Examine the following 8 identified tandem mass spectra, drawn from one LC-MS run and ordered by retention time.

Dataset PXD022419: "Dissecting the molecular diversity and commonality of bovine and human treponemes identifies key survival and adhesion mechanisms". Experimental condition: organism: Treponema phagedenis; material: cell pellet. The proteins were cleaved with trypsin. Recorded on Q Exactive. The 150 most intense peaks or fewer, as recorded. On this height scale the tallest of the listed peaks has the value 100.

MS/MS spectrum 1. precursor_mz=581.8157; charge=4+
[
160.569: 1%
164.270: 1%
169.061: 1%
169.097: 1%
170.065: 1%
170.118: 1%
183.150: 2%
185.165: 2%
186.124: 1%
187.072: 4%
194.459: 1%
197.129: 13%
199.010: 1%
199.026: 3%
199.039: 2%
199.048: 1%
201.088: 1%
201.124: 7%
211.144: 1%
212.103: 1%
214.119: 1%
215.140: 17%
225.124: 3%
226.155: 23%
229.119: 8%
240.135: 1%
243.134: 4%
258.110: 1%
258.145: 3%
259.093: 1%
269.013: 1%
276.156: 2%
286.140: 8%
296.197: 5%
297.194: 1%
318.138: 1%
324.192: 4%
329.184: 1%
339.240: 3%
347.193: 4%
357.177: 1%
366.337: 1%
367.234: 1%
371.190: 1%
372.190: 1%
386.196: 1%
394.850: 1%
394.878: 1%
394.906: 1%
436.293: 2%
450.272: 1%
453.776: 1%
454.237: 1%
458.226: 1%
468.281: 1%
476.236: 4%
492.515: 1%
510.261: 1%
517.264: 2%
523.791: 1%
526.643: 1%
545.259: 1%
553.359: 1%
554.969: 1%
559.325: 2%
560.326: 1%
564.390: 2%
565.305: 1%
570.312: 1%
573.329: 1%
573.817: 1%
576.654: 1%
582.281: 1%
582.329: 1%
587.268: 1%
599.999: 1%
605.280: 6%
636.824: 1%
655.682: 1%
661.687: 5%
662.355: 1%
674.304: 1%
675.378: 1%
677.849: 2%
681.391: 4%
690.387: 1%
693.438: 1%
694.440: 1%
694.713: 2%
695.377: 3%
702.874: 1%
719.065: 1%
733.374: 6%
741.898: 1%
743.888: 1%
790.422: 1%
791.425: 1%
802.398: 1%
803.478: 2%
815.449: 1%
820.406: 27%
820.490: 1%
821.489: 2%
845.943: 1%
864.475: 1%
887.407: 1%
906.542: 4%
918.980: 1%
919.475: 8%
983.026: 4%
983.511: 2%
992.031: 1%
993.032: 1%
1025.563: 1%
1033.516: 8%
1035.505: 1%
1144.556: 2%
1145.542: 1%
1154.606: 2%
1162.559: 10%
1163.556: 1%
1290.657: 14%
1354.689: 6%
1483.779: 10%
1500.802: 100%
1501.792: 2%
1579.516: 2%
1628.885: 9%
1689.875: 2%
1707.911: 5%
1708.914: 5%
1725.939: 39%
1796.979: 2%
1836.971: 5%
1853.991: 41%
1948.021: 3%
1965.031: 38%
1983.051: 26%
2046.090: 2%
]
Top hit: ELVEGAPKPLKENVSKEEAEK, 99%
Fragment ions: int EG-18 = 169.06, int AP = 169.10, int EG-18 M+1 = 170.07, int PL-28 = 183.15, int NV-28 = 186.12, int EG = 187.07, int EA = 201.09, int VE-28 = 201.12, int PL = 211.14, int NV = 214.12, a2 = 215.14, b2-18 = 225.12, int PK = 226.16, int VE = 229.12, b2 = 243.13, int EGA = 258.11, y2-18 = 258.15, int EE = 259.09, y2 = 276.16, int VEG = 286.14, int APK = 297.19, b3-18 = 324.19, y3-18 = 329.18, int KPL = 339.24, y3 = 347.19, int VEGA = 357.18, int KEN = 372.19, int PKPL = 436.29, y4-18 = 458.23, int PLKE = 468.28, y4 = 476.24, b5-18 = 510.26, y9^2 = 517.26, int PKPLK = 564.39, b11-17^2 = 573.33, int PLKEN = 582.33, y5-18 = 587.27, y5 = 605.28, y11-18^2 = 636.82, y18^3 = 661.69, int PLKENV = 681.39, y19^3 = 694.71, y6 = 733.37, y13-18^2 = 741.90, y7-18 = 802.40, y7 = 820.41, y8 = 919.48, y18-18^2 = 983.03, y18-17^2 = 983.51, y18^2 = 992.03, y9 = 1033.52, y10-18 = 1144.56, y10-17 = 1145.54, y10 = 1162.56, y10 M+1 = 1163.56, y11 = 1290.66, y13-17 = 1483.78, y13 = 1500.80, y14 = 1628.89, y15 = 1725.94, y16 = 1796.98, y17-17 = 1836.97, y17 = 1853.99, y18-18 = 1965.03, y18 = 1983.05

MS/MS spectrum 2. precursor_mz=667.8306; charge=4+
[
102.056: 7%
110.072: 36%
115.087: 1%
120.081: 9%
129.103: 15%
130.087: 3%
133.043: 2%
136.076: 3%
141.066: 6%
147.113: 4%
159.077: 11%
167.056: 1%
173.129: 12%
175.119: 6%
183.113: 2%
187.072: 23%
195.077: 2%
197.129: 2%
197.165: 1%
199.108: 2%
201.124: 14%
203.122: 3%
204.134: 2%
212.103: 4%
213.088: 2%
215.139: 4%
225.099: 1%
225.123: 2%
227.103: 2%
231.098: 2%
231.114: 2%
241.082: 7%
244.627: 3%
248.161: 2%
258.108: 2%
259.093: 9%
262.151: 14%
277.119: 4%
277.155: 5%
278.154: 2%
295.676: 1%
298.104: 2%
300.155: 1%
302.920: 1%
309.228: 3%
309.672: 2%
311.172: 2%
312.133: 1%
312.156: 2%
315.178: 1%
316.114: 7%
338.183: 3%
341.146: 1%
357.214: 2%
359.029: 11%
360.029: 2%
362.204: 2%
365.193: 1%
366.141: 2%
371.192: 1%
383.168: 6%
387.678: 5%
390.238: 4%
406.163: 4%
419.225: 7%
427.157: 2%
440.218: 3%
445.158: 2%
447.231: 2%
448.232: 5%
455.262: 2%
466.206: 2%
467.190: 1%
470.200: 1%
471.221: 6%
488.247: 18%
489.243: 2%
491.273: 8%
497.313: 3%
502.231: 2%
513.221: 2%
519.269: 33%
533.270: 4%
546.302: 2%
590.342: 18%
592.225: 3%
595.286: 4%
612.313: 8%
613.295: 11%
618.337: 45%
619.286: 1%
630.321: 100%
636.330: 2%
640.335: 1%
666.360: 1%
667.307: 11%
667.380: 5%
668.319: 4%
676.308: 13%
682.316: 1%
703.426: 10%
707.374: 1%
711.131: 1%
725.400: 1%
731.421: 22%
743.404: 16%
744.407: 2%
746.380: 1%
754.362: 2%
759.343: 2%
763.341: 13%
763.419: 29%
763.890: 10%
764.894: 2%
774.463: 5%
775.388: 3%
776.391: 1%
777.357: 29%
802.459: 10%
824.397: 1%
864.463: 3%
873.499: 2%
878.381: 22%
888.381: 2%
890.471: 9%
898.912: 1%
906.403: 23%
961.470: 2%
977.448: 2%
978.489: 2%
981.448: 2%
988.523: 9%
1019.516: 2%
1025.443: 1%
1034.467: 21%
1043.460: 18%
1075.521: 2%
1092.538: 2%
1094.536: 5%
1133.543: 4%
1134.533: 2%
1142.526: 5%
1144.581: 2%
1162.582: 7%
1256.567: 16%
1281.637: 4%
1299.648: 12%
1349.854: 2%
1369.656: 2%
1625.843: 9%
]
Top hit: RYQAVIAADSSHINVHETGMPESR, 99%
Fragment ions: E immonium = 102.06, H immonium = 110.07, Y immonium = 136.08, int TG-18 = 141.07, int TG = 159.08, y1 = 175.12, int PE-28 = 199.11, int ET-18 = 213.09, int SH = 225.10, int PE = 227.10, int ET = 231.10, y4^2 = 244.63, int AAD = 258.11, y2 = 262.15, b5^2 = 309.67, int SSH = 312.13, int SHI = 338.18, int HIN = 365.19, int IAAD = 371.19, int DSSH = 427.16, b3 = 448.23, y4-17 = 471.22, y4 = 488.25, a4 = 491.27, b4 = 519.27, a5 = 590.34, b5 = 618.34, y5 = 619.29, y6 = 676.31, a6 = 703.43, b6 = 731.42, y7-18 = 759.34, b14^2 = 763.89, a7 = 774.46, y7 = 777.36, b7 = 802.46, b8 = 873.50, y8 = 906.40, b9 = 988.52, y9-18 = 1025.44, y9 = 1043.46, y20^2 = 1075.52, y10 = 1142.53, b11-18 = 1144.58, b11 = 1162.58, y11 = 1256.57, b12-18 = 1281.64, b12 = 1299.65, y12 = 1369.66, b15 = 1625.84
Likely co-fragmented peptide: GEEEFIPNGNTK, 2+, precursor 667.82. Ions: y1 = 147.11, b2 = 187.07, y2 = 248.16, b3 = 316.11, y3 = 362.20, y4 = 419.23, b4 = 445.16, y5 = 533.27, b5 = 592.23, y6 = 630.32, y7 = 743.40, y8 = 890.47, y9 = 1019.52

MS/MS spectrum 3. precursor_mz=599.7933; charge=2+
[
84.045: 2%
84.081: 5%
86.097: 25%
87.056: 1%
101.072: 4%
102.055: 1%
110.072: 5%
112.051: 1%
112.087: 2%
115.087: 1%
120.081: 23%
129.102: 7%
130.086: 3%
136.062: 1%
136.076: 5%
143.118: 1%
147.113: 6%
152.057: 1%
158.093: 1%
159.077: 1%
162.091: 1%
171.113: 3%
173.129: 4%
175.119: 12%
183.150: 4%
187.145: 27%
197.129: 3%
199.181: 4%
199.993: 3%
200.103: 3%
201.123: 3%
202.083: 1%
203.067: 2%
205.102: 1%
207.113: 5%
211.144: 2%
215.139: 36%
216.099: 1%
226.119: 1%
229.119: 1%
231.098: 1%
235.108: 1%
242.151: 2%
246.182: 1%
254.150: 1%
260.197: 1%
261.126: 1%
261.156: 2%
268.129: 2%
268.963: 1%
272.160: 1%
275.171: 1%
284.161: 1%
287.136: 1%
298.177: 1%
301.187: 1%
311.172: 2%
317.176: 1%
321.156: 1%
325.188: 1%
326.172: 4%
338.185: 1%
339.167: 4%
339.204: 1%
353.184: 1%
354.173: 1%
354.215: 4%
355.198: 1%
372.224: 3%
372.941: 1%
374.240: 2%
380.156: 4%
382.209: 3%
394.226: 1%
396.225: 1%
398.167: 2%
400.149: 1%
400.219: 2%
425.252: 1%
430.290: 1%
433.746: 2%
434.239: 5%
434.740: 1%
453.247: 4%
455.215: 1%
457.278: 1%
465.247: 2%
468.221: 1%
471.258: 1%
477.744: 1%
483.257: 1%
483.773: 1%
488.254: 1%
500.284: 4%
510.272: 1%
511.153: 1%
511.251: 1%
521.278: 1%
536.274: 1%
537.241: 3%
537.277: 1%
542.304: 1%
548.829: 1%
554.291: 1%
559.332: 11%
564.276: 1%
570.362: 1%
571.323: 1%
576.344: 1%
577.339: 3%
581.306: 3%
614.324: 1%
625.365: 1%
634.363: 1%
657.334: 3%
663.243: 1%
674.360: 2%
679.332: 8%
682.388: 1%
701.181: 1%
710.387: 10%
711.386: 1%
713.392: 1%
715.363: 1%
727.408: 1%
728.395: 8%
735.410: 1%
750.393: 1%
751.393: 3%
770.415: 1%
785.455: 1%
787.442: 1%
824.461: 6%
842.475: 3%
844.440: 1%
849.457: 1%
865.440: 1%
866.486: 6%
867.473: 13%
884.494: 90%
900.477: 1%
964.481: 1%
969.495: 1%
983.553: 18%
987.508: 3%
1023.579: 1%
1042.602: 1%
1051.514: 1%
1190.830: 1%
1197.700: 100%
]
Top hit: FSDNTIM[Oxidation]LNK, 90%
Fragment ions: K-17 immonium = 84.08, L/I immonium = 86.10, N immonium = 87.06, F immonium = 120.08, y1-18 = 129.10, y1-17 = 130.09, y1 = 147.11, a2 = 207.11, b2 = 235.11, y2 = 261.16, y3 = 374.24, y4-64 = 457.28, y4 = 521.28, y5-64 = 570.36, y5 = 634.36, y6 = 735.41, y7-64 = 785.46, y7 = 849.46, y8-64 = 900.48, y8 = 964.48, y9-64 = 987.51, y9 = 1051.51
Likely co-fragmented peptide: TLVPIDEVRR, 2+, precursor 599.35. Ions: y1 = 175.12, b2 = 215.14, y3 = 430.29, y4 = 559.33, y5 = 674.36, y6 = 787.44, y7 = 884.49

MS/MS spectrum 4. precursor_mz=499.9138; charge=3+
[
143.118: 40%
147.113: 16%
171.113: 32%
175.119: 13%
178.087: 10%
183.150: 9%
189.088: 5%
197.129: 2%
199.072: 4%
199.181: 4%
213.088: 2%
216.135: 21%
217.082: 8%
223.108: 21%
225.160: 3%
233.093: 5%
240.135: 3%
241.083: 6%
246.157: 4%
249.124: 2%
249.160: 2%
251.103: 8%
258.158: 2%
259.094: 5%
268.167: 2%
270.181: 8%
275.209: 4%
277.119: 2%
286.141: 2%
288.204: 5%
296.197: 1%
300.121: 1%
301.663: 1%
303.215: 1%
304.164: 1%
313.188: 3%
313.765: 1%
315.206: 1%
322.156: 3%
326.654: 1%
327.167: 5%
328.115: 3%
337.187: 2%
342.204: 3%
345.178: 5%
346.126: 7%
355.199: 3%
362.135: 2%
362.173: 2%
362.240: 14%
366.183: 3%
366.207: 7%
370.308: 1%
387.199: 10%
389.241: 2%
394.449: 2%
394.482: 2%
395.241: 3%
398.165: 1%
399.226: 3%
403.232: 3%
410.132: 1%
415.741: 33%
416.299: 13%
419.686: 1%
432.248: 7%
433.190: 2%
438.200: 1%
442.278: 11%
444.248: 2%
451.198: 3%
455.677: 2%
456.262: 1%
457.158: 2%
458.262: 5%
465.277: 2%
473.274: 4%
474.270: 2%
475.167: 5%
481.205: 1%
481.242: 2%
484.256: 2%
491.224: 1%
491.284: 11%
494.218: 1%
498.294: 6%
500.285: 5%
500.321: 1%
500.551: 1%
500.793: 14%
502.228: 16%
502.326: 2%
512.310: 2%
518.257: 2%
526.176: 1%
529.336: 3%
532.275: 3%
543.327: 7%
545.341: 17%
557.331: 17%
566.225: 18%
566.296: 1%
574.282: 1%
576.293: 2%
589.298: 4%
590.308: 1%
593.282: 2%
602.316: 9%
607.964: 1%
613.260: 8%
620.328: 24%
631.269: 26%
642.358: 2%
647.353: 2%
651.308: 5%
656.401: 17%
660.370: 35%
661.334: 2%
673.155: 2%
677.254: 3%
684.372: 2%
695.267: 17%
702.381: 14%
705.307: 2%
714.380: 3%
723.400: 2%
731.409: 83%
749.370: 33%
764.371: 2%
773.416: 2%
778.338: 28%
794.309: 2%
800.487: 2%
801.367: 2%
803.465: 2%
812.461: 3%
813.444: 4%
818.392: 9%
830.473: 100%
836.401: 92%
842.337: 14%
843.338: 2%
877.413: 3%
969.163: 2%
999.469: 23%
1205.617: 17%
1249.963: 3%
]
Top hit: SKELVVFEDEM[Oxidation]R, 90%
Fragment ions: y1 = 175.12, b2 = 216.14, y2-64 = 258.16, y2 = 322.16, b3-18 = 327.17, b3 = 345.18, y3-64 = 387.20, y3-18 = 433.19, y3 = 451.20, b4 = 458.26, y4-64 = 502.23, a5 = 529.34, b5 = 557.33, y4 = 566.23, y5-64 = 631.27, b6 = 656.40, y5-18 = 677.25, y5 = 695.27, prec^2 = 749.37, y6-64 = 778.34, b7 = 803.47, y6 = 842.34, y6 M+1 = 843.34, y7-64 = 877.41

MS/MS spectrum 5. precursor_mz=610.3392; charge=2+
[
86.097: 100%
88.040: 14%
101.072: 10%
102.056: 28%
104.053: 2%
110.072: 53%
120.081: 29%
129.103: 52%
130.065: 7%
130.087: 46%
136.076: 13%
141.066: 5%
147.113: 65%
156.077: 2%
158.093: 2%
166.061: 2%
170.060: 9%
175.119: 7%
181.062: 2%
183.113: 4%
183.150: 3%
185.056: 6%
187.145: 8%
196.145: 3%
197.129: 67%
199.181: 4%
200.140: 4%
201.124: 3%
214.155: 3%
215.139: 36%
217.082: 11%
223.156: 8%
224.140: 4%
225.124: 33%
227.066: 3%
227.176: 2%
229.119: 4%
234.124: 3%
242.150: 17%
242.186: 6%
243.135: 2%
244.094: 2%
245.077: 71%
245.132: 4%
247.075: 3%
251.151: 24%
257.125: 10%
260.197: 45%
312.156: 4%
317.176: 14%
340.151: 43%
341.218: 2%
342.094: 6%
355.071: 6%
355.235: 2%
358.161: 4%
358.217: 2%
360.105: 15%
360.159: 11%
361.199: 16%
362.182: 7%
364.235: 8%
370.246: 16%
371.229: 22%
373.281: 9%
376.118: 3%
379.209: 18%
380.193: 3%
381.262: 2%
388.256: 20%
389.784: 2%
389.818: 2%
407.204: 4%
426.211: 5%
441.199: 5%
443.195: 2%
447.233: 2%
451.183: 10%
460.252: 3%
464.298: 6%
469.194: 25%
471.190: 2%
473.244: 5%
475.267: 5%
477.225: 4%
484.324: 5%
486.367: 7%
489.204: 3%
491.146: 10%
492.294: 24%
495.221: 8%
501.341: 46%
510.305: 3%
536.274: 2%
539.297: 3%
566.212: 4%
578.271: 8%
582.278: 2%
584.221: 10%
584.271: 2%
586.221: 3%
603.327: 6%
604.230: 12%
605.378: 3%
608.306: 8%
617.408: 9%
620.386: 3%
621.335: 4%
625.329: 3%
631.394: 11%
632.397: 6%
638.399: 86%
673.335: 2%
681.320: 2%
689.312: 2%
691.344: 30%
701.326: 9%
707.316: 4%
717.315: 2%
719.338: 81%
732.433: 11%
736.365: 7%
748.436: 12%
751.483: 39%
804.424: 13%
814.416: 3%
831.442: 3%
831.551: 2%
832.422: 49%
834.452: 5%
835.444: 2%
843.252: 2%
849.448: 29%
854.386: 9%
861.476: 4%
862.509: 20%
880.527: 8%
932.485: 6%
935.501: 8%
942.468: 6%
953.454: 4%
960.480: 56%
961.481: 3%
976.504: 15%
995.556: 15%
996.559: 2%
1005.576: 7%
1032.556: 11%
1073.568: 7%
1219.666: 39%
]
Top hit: [Gln->pyro-Glu]-QLDELHLQIK, 99%
Fragment ions: L/I immonium = 86.10, D immonium = 88.04, Q immonium = 101.07, E immonium = 102.06, H immonium = 110.07, y1-18 = 129.10, y1-17 = 130.09, y1 = 147.11, a2 = 197.13, int LD-28 = 201.12, int LQ-28 = 214.16, int DE-28 = 217.08, int LH-28 = 223.16, b2 = 225.12, int DE-18 = 227.07, int LD = 229.12, int LQ = 242.15, y2-18 = 242.19, int DE = 245.08, int LH = 251.15, y2 = 260.20, a3 = 312.16, b3 = 340.15, int LQI = 355.24, int ELH-18 = 362.18, int LHL = 364.24, y3-18 = 370.25, y3-17 = 371.23, int HLQ = 379.21, int ELH = 380.19, y3 = 388.26, a4 = 441.20, b4-18 = 451.18, b4 = 469.19, int LHLQ = 492.29, int DELH = 495.22, y4 = 501.34, b5 = 582.28, y5 = 638.40, a6 = 691.34, b6-18 = 701.33, b6 = 719.34, y6 = 751.48, a7 = 804.42, b7-18 = 814.42, b7 = 832.42, y7-18 = 862.51, y7 = 880.53, a8 = 932.49, b8-18 = 942.47, b8 = 960.48, b8 M+1 = 961.48, y8 = 995.56, y8 M+1 = 996.56, b9 = 1073.57, prec = 1219.67
Likely co-fragmented peptide: ELDEDMLIIK, 2+, precursor 609.82. Ions: b2 = 243.14, b3 = 358.16, y3 = 373.28, y4 = 486.37, y5 = 617.41, y6 = 732.43, y7 = 861.48, y8 = 976.50

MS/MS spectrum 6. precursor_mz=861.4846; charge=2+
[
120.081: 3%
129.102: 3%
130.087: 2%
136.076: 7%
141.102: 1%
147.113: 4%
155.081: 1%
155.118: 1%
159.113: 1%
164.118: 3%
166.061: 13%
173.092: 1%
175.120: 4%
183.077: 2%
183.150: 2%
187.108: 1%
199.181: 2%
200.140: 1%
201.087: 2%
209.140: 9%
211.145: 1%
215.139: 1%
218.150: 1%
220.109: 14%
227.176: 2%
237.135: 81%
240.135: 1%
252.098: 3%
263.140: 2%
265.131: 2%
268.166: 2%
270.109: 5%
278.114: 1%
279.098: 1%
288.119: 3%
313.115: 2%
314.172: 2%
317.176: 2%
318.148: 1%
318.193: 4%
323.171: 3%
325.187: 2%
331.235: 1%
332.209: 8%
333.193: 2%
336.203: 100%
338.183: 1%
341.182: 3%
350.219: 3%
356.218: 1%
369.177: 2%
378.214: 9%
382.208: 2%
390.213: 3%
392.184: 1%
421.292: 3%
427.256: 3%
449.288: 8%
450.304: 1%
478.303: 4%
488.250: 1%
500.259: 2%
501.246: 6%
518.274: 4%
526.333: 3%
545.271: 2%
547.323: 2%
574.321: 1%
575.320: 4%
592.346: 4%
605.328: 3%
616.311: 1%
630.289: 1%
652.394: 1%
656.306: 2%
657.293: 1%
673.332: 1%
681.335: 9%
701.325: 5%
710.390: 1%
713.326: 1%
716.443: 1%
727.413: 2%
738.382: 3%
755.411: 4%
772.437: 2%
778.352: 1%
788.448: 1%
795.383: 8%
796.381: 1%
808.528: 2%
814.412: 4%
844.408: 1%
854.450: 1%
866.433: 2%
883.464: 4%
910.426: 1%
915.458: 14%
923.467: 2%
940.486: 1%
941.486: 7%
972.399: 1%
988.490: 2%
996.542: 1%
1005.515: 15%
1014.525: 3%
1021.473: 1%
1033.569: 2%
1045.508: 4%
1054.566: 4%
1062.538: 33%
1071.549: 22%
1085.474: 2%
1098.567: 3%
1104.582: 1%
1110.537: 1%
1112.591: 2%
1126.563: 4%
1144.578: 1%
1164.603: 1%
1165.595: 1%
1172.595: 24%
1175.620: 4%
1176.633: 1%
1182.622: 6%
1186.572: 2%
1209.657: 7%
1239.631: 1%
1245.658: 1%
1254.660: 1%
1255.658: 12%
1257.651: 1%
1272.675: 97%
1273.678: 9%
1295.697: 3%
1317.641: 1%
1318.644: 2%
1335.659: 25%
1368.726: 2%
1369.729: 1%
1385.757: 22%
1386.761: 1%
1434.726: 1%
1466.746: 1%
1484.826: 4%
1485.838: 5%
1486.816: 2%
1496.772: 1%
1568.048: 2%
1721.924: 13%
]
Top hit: VHVLPLGPLNYQGWK at M+1, 90%
Fragment ions: y1-18 = 129.10, y1-17 = 130.09, Y immonium = 136.08, y1 = 147.11, int GP = 155.08, int LP-28 = 183.15, a2 = 209.14, int LP = 211.15, b2 = 237.14, int PLG = 268.17, int NY = 278.11, b3-18 = 318.19, int PLN = 325.19, y2 = 333.19, b3 = 336.20, int HVL = 350.22, int GPLN = 382.21, y3 = 390.21, a4 = 421.29, b4 = 449.29, int PLGPL = 478.30, int PLNY = 488.25, y4-18 = 500.26, y4-17 = 501.25, y4 = 518.27, int PLGPLN = 592.35, int PLNYQ = 616.31, int PLNYQG = 673.33, y5 = 681.34, b7 = 716.44, y6-17 = 778.35, y6 = 795.38, y6 M+1 = 796.38, y8-17 = 988.49, y8 = 1005.52, y9-17 = 1045.51, y9 = 1062.54, y10 = 1175.62, y10 M+1 = 1176.63, y11-17 = 1255.66, y11 = 1272.68, y11 M+1 = 1273.68, y12-17 = 1368.73, y12-17 M+1 = 1369.73, y12 = 1385.76, y12 M+1 = 1386.76, y13 = 1484.83, y13 M+1 = 1485.84

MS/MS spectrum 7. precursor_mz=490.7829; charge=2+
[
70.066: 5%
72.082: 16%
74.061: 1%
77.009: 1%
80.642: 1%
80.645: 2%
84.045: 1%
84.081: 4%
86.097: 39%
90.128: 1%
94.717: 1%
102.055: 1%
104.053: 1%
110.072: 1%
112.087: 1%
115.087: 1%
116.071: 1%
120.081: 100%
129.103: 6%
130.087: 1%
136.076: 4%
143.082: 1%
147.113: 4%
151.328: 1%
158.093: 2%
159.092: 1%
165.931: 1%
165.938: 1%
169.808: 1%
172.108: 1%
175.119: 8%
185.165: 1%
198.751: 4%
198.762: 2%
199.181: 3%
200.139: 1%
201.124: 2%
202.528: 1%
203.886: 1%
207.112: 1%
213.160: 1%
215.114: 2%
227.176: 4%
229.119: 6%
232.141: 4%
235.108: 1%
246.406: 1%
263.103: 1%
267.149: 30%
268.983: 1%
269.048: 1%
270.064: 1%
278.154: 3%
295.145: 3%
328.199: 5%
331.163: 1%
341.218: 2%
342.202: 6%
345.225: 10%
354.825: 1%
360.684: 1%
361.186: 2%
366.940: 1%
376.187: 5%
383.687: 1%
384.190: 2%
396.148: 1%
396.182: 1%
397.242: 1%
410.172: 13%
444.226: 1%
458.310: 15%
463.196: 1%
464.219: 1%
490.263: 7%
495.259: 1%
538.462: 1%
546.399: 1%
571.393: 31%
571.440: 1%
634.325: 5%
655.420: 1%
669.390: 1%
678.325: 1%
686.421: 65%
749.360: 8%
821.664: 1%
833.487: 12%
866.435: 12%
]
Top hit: FFDLIIGR, 99%
Fragment ions: L/I immonium = 86.10, R-17 immonium = 112.09, F immonium = 120.08, y1-17 = 158.09, y1 = 175.12, int LI-28 = 199.18, int DL-28 = 201.12, y2-17 = 215.11, int LI = 227.18, int DL = 229.12, y2 = 232.14, int FD-28 = 235.11, int FD = 263.10, a2 = 267.15, b2 = 295.15, y3-17 = 328.20, int DLI = 342.20, y3 = 345.23, int FDL = 376.19, b3 = 410.17, y4 = 458.31, y5 = 571.39, y6-17 = 669.39, y6 = 686.42, y7 = 833.49

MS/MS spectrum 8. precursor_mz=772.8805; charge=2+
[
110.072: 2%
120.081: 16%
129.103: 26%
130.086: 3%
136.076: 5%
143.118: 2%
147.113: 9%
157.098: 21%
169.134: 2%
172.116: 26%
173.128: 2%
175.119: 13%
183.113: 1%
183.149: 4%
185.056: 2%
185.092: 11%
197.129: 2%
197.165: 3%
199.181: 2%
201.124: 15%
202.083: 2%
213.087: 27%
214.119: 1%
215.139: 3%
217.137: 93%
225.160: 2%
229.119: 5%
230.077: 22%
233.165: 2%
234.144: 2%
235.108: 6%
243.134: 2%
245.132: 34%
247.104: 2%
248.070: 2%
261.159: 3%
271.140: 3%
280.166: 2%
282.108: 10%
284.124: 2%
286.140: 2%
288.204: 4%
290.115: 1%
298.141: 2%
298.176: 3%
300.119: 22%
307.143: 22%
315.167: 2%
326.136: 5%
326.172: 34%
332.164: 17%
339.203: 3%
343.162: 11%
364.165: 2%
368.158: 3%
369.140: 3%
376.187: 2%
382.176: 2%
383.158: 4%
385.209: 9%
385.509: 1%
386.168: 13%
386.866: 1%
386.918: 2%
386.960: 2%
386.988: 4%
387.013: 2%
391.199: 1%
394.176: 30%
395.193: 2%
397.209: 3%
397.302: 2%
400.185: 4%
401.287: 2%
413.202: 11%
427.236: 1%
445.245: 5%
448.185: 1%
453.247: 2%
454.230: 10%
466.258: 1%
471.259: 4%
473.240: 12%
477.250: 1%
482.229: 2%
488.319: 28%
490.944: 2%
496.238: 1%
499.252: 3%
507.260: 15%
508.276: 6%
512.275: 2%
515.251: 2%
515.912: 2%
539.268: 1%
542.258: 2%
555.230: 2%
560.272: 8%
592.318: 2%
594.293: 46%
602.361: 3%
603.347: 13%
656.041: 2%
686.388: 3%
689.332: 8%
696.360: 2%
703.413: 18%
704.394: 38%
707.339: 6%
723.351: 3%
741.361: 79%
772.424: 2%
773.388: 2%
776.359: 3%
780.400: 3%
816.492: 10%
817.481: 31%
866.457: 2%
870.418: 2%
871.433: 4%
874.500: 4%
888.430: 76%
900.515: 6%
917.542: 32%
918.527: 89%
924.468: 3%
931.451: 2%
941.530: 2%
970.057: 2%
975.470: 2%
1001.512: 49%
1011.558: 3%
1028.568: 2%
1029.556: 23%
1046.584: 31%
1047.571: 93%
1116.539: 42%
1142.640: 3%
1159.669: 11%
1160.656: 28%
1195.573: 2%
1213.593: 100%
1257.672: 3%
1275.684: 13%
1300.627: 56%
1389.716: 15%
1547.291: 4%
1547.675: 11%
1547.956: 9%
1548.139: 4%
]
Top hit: MLSPDLFFSLSC[Carbamidomethyl]K, 99%
Fragment ions: F immonium = 120.08, y1-18 = 129.10, y1-17 = 130.09, y1 = 147.11, int SP-28 = 157.10, int LS-28 = 173.13, int LS-18 = 183.11, int SP = 185.09, int LS = 201.12, int PD = 213.09, a2 = 217.14, int DL = 229.12, int LF-28 = 233.17, int FS = 235.11, b2 = 245.13, int SC[Carbamidomethyl] = 248.07, int LF = 261.16, int LSP-18 = 280.17, int SPD-18 = 282.11, y2-17 = 290.12, int LSP = 298.18, int SPD = 300.12, y2 = 307.14, int PDL = 326.17, b3 = 332.16, int FFS-18 = 364.17, int DLF = 376.19, int FFS = 382.18, y3 = 394.18, int LSPD = 413.20, int SLSC[Carbamidomethyl] = 448.19, int PDLF = 473.24, y4 = 507.26, y5 = 594.29, int PDLFFS = 707.34, y6-18 = 723.35, y6 = 741.36, y7-18 = 870.42, y7 = 888.43, y8 = 1001.51, y9 = 1116.54, y10-18 = 1195.57, y10 = 1213.59, y11 = 1300.63